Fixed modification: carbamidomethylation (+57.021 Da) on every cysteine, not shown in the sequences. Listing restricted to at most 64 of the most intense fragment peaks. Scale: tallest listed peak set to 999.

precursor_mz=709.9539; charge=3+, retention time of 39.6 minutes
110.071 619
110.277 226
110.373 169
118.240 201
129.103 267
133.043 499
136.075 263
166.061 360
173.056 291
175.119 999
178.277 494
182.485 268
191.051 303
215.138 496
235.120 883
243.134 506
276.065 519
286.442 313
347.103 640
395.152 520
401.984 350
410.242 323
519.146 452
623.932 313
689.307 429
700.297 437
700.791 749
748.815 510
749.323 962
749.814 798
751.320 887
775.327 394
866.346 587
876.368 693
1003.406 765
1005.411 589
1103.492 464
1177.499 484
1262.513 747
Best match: GDACDIPHCVHDCGFPDR (confidence 99%)
Modifications: only the fixed ones | Chemical formula: C86H126N28O30S3 | Mass error: +2.0 ppm | Cleavages seen: 9 of 17 | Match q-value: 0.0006 | Protein match: Attractin (ATRN, A0A6J2F6F0) | Position in protein: 270-287 | Species: Zalophus californianus | Order not fixed by the main ion series: G1-D2, A3-D5, C9-V10, C13-D17
Assignments: {"imm H": 110.071, "imm C(cam)": 133.043, "b2": 173.056, "y1": 175.119, "DAC internal": 347.103, "PHC internal": 395.152, "b5": 519.146, "y11^2+": 700.297, "y12^2+": 748.815, "y6": 751.320, "b8": 866.346, "y8": 1003.406, "b11": 1262.513}

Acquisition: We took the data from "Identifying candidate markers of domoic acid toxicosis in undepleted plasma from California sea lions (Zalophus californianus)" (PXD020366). The sample was prepared from Zalophus californianus. Sample details: material: plasma, undepleted. Digestion protease: trypsin. The instrument used was Orbitrap Fusion Lumos.